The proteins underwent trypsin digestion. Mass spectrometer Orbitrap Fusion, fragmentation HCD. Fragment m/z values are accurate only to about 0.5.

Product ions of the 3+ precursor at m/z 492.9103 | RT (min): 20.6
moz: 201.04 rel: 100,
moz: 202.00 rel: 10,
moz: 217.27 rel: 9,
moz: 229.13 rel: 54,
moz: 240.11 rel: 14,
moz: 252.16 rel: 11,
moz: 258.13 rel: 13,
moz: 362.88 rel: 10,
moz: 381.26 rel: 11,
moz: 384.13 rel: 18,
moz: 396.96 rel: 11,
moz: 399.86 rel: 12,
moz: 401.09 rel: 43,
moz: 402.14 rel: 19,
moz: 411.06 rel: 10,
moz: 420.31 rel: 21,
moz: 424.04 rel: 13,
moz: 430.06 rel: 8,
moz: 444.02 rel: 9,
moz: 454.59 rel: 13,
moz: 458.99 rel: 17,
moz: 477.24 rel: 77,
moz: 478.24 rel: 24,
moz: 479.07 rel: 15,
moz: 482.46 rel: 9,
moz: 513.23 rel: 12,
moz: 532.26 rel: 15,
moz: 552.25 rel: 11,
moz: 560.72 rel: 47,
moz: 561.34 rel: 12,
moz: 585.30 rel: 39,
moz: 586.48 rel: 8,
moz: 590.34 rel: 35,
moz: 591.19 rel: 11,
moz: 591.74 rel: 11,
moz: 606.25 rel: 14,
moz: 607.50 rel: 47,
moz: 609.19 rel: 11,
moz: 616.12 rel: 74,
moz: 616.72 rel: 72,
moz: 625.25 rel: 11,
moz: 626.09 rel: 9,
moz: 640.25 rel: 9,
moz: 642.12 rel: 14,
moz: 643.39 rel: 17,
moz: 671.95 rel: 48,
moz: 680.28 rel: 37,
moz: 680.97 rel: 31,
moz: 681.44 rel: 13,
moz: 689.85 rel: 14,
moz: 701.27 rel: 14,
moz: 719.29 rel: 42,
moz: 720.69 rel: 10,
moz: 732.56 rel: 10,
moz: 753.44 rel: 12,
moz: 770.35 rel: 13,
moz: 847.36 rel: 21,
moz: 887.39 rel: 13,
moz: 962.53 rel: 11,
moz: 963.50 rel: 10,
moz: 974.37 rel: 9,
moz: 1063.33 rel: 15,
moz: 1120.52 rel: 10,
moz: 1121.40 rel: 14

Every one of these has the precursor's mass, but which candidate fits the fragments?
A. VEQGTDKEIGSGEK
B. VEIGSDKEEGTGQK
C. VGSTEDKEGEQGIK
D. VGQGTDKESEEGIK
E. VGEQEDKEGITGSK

Final answer: A, VEQGTDKEIGSGEK. Matching b and y ions: 15 for A, 4 for B, 2 for C, 1 for D and 2 for E.

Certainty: confident
Peak annotations:
420.31  y4
477.24  y5
590.34  y6
719.29  y7
847.36  y8
962.53  y9
532.26  y10++
1120.52  y11
560.72  y11++
625.25  y12++
229.13  b2
887.39  b8
201.04  a2
258.13  y2-H2O or b5++
478.24  y5 iso1
591.19  y6 iso1